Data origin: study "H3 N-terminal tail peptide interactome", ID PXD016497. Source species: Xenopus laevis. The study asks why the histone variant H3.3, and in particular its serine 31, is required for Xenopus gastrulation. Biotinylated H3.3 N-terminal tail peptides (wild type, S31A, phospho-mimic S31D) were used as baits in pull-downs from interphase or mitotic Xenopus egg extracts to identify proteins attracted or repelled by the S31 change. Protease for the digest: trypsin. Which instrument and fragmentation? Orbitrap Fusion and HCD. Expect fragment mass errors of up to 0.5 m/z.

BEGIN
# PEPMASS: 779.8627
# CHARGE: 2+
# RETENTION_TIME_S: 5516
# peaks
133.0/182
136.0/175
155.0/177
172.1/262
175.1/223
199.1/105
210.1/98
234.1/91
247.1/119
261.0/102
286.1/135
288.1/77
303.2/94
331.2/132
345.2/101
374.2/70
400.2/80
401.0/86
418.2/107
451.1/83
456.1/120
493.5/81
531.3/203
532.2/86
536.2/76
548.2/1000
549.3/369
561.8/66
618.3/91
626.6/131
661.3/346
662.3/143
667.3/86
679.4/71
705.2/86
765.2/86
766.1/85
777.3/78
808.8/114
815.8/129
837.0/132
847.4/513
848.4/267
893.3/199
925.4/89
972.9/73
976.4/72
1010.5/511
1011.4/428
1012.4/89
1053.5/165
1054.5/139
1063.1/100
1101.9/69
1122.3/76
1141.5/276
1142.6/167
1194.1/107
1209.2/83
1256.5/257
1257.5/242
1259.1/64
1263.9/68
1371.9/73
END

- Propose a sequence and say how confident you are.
  GNMDMYWIPYIR (very strong)

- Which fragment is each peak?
  175.1 is y1, 288.1 is y2, 451.1 is y3, 548.2 is y4, 661.3 is y5, 847.4 is y6, 1010.5 is y7, 1141.5 is y8, 1256.5 is y9, 172.1 is b2, 303.2 is b3, 418.2 is b4, 155.0 is b2-NH3, 286.1 is b3-NH3, 400.2 is b4-H2O, 401.0 is b4-NH3, 531.3 is y4-NH3 or b5-H2O, 136.0 is imm(Y), 549.3 is y4 M+1, 662.3 is y5 M+1, 848.4 is y6 M+1, 1142.6 is y8 M+1, 1257.5 is y9 M+1